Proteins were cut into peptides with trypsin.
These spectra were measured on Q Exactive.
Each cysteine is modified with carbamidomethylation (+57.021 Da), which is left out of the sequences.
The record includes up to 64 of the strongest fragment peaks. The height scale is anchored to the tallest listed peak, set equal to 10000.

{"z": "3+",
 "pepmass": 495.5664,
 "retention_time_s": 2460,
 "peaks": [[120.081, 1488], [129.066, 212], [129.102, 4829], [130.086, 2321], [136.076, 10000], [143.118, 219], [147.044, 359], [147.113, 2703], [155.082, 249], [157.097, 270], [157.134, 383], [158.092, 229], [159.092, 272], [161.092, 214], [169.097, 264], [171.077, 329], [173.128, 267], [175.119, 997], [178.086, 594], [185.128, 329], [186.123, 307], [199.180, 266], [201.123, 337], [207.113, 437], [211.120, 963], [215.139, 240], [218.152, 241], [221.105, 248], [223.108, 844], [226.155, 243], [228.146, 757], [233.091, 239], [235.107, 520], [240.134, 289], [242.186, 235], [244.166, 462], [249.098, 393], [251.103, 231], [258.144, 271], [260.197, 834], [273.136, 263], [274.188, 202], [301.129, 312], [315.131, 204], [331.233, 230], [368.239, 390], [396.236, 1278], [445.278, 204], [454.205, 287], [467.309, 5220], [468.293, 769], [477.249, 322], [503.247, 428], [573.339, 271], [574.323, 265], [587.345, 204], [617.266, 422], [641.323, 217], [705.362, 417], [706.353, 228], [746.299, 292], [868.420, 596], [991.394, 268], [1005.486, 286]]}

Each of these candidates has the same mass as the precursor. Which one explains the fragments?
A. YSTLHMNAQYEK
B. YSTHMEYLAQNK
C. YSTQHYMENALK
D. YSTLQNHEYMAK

Option C. The counts of b and y ions that match are 2 for A, 3 for B, 11 for C and 3 for D.

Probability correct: 99%
Matched peaks: 147.113: y1 +K, 260.197: y2 +L, 331.233: y3 +A, 445.278: y4 +N, 574.323: y5 +E, 705.362: y6 +M, 868.420: y7 +Y, 1005.486: y8 +H, 503.247: y8++, 251.103: b2 +YS, 617.266: b5 +TQH, 129.102: y1-H2O, 130.086: y1-NH3, 242.186: y2-H2O, 233.091: b2-H2O, 223.108: a2, 157.134: internal AL-CO, 185.128: internal AL, 273.136: internal HY-CO, 301.129: internal HY, 315.131: internal ENA, 454.205: internal STQH, 136.076: immonium Y